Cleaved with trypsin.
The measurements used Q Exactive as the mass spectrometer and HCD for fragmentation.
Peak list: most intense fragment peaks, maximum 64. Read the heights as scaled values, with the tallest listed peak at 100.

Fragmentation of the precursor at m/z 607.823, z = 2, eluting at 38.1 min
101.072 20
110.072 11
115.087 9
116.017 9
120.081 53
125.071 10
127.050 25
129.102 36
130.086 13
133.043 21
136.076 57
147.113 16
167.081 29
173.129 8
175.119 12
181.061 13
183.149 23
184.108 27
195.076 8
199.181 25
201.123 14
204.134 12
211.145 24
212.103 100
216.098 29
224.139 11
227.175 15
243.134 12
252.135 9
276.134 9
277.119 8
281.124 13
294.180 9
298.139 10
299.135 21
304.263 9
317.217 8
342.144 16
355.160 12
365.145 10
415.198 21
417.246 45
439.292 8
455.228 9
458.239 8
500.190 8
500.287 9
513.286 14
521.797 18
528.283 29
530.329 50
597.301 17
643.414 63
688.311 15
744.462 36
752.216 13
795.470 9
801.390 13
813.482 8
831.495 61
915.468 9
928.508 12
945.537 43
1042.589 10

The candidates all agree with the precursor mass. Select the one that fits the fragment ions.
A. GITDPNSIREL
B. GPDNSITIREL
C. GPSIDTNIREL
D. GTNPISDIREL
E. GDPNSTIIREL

Which one? E, GDPNSTIIREL. The number of matched b and y ions is 2 for A, 5 for B, 2 for C, 2 for D and 8 for E.

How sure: 99%
Annotated peaks: 243.13 is y2-H2O, 281.12 is int PNS-H2O, 299.14 is int PNS, 417.25 is y3, 513.29 is y9-NH3 2+, 521.80 is y9 2+, 530.33 is y4, 643.41 is y5, 744.46 is y6, 813.48 is y7-H2O, 831.50 is y7, 928.51 is y8-NH3, 945.54 is y8, 1042.59 is y9